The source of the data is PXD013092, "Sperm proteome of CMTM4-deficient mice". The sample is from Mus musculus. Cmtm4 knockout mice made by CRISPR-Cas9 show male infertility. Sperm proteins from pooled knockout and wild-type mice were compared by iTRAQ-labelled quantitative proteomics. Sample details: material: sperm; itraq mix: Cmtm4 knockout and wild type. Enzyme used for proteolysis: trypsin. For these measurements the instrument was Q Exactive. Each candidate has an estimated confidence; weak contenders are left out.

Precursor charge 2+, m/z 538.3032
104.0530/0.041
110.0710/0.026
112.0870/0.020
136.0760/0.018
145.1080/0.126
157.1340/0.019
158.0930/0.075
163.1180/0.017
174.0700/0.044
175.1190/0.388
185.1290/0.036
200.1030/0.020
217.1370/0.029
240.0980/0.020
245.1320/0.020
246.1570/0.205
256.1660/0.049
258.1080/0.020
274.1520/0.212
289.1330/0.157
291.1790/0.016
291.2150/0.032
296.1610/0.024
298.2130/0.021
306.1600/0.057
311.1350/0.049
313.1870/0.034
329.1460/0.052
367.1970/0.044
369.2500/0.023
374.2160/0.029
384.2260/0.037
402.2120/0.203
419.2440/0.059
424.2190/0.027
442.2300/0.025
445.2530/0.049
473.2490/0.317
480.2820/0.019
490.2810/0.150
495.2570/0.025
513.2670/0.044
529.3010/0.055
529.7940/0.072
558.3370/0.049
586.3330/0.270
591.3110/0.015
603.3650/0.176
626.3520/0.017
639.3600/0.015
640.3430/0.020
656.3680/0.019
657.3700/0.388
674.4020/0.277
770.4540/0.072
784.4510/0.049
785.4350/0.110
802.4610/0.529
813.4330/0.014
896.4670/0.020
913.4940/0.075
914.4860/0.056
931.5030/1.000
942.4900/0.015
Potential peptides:
  [iTRAQ4plex]-EQALALMR, 99%
Error: -5.5 ppm
Matched intensity: 71%
Taxon: Mus musculus
Measured neutral mass: 1074.592 Da
Stretches of unproven order: none
Peak labels: 104.0530 is M immonium, 112.0870 is R-NH3 immonium, 145.1080 is cleaved tag, 157.1340 is internal AL-CO, 158.0930 is y1-NH3, 175.1190 is y1, 185.1290 is internal AL, 200.1030 is internal QA, 217.1370 is internal LM-CO, 245.1320 is internal LM, 246.1570 is a1, 256.1660 is internal ALA, 274.1520 is b1, 289.1330 is y2-NH3, 298.2130 is internal LAL, 306.1600 is y2, 313.1870 is internal QAL, 369.2500 is internal ALAL, 374.2160 is a2, 384.2260 is internal QALA, 402.2120 is b2, 419.2440 is y3, 445.2530 is a3, 473.2490 is b3, 490.2810 is y4, 529.3010 is p-H2O²⁺, 529.7940 is p-NH3²⁺, 558.3370 is a4, 586.3330 is b4, 603.3650 is y5, 639.3600 is b5-H2O, 640.3430 is b5-NH3, 657.3700 is b5, 674.4020 is y6, 770.4540 is b6, 785.4350 is y7-NH3, 802.4610 is y7